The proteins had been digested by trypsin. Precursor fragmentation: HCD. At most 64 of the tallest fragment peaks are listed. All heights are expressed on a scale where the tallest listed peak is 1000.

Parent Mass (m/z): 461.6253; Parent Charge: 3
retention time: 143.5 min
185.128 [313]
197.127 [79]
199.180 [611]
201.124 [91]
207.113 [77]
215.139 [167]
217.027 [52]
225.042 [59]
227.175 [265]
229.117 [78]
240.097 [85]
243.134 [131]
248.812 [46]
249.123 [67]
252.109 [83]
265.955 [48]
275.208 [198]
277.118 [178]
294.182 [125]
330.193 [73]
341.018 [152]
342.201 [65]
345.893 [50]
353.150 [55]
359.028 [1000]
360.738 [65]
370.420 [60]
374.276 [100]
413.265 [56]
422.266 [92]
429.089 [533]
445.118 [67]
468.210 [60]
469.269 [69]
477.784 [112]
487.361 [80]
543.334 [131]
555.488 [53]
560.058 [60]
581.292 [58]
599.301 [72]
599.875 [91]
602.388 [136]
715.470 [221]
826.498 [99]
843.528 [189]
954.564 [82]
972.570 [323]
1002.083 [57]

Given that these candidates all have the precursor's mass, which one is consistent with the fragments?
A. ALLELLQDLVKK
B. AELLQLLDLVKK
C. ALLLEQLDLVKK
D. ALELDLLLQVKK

ALLLEQLDLVKK, labeled C.

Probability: 99%
Marked peaks: 275.208 (y(2)), 374.276 (y(3)), 487.361 (y(4)), 602.388 (y(5)), 715.470 (y(6)), 843.528 (y(7)), 422.266 (y(7) 2+), 972.570 (y(8)), 543.334 (y(9) 2+), 599.875 (y(10) 2+), 185.128 (b(2)), 826.498 (y(7)-NH3), 413.265 (y(7)-H2O 2+), 954.564 (y(8)-H2O), 477.784 (y(8)-H2O 2+), 342.201 (internal LDL)